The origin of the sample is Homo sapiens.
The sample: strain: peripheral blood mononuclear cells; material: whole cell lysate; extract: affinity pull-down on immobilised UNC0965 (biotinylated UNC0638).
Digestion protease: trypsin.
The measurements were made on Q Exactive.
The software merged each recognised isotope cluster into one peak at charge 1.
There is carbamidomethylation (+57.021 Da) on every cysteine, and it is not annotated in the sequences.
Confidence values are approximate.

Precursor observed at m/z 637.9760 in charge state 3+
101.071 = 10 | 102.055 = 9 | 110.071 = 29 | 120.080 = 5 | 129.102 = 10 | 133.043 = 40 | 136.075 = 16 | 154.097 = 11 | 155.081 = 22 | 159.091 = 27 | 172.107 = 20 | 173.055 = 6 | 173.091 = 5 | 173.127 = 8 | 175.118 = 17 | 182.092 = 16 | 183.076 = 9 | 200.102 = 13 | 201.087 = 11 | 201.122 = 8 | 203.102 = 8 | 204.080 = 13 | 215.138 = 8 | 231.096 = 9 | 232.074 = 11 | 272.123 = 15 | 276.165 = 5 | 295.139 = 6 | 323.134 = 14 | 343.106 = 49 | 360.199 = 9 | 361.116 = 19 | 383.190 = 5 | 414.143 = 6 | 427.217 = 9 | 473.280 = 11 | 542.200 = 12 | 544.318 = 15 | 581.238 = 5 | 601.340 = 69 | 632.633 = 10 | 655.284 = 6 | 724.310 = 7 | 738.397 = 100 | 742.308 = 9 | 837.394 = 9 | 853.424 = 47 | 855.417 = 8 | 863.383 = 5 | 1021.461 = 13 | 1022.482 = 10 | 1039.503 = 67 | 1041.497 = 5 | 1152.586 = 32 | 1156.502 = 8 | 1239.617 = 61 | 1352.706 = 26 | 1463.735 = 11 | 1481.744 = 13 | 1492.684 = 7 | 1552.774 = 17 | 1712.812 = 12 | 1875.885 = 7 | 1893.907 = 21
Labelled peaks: 175.118 = y1 +R, 360.199 = y3 +AN, 473.280 = y4 +L, 544.318 = y5 +A, 601.340 = y6 +G, 738.397 = y7 +H, 853.424 = y8 +D, 427.217 = y8²⁺, 1039.503 = y9 +W, 1152.586 = y10 +L, 1239.617 = y11 +S, 1352.706 = y12 +L, 1481.744 = y13 +E, 1552.774 = y14 +A, 1712.812 = y15 +C, 200.102 = b2 +QA, 1022.482 = y9-NH3, 1463.735 = y13-H2O, 182.092 = b2-H2O, 183.076 = b2-NH3, 343.106 = b3-NH3, 414.143 = b4-NH3, 542.200 = b5-H2O, 655.284 = b6-H2O, 1156.502 = b10-H2O, 101.071 = a1, 172.107 = a2, 173.091 = int. AE-CO, 173.127 = int. LS-CO, 201.087 = int. AE, 201.122 = int. LS, 204.080 = int. AC-CO, 232.074 = int. AC, 361.116 = int. CAE, 102.055 = Imm-E, 110.071 = Imm-H, 133.043 = Imm-C(cam), 159.091 = Imm-W
Suggested sequence: QACAELSLWDHGALANR
Chance of being right: 99%
Other contenders: nothing close
Elemental formula: C81H126N26O26S | Calculated monoisotopic mass: 1910.9057 Da | Precursor mass error: +0.2 ppm | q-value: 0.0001 | Protein's organism: Homo sapiens